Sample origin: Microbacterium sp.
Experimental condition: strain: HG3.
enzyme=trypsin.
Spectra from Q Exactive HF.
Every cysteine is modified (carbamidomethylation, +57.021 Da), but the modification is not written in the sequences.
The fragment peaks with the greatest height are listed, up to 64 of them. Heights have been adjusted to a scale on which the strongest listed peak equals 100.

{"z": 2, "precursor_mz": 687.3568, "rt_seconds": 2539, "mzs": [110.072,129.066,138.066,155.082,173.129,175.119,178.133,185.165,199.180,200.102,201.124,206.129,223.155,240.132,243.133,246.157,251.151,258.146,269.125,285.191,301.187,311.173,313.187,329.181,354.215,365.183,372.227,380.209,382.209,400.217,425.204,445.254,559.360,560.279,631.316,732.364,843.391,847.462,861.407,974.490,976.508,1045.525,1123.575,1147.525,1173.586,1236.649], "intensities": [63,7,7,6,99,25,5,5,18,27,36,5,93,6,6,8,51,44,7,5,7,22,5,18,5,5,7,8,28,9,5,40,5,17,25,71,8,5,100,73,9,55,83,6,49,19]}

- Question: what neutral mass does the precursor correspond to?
  Multiplying (m/z − 1.00728) by 2 gives a neutral mass of 1372.699 Da.

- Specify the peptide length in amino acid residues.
  It has 14 residues.

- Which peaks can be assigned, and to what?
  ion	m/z
y1 +R	175.119
y2 +A	246.157
y4 +AQ	445.254
y5 +D	560.279
y6 +A	631.316
y7 +T	732.364
y8 +E	861.407
y9 +L	974.490
y10 +A	1045.525
y12 +GA	1173.586
b2 +SI	201.124
b3 +G	258.146
b4 +A	329.181
b5 +A	400.217
y8-H2O	843.391
b3-H2O	240.132
b4-H2O	311.173
b5-H2O	382.209
a2	173.129
a4	301.187
a5	372.227
int(GA)	129.066
int(AQ)	200.102
int(LE)	243.133
int(IGAA)	313.187

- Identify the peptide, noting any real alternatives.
  1. SIGAALETADAQAR (near certain)

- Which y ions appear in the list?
  y1, y2, y4, y5, y6, y7, y8, y9, y10 and y12.

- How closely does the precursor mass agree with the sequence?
  From the calculated m/z, 687.3546, an error of +3.2 ppm follows.

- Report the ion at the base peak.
  That peak, m/z 861.407, is y8: the last 8 residues (ETADAQAR), charge 1+.

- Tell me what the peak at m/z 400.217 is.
  The annotation at m/z 400.217 is b5, which stands for the first 5 residues (SIGAA), charge 1+.